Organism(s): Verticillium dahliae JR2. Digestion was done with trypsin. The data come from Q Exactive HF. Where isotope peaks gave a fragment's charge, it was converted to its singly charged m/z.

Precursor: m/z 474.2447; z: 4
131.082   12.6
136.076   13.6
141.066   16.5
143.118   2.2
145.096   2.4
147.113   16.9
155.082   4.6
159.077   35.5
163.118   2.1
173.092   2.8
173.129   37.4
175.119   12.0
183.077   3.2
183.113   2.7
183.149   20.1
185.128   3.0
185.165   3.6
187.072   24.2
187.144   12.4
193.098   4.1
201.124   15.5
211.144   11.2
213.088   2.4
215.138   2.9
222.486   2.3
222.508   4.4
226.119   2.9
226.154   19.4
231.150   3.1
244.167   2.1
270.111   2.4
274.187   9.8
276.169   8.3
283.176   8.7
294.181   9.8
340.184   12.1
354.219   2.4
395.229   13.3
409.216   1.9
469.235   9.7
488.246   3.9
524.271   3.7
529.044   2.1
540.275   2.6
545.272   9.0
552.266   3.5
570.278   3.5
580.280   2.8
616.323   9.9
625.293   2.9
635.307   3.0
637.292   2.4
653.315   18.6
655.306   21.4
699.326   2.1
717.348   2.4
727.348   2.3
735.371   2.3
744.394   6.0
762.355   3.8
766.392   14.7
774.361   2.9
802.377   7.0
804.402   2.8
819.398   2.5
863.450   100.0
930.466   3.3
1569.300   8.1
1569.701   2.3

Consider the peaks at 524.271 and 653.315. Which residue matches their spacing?
The gap equals 129.044 and corresponds to glutamate (E), which has a residue mass of 129.043.

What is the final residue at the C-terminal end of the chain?
Lysine, written K.

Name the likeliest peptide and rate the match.
TGEAGPKDFKPLEETFK (0.99)

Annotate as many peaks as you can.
{"131.082": "a2+", "141.066": "b2-H2O+", "147.113": "y1+", "159.077": "b2+", "226.119": "int. AGP", "270.111": "b3-H2O+", "276.169": "y2-H2O+", "283.176": "int. GPK", "294.181": "y2+", "340.184": "int. PLE", "395.229": "y3+", "488.246": "int. PKDF", "524.271": "y4+", "570.278": "int. PLEET", "635.307": "y5-H2O+", "653.315": "y5+", "717.348": "int. PLEETF", "766.392": "y6+", "863.450": "y7+"}

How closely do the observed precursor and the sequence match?
m/z (calc) = 474.2453; error = -1.2 ppm.

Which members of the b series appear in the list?
b2.

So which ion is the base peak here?
Assignment for m/z 863.450: y7+, i.e. the last 7 residues (PLEETFK), charge 1+.

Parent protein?
Nitroreductase domain-containing protein (BJF96_g9253, A0A2J8DG38), residues 185 to 201.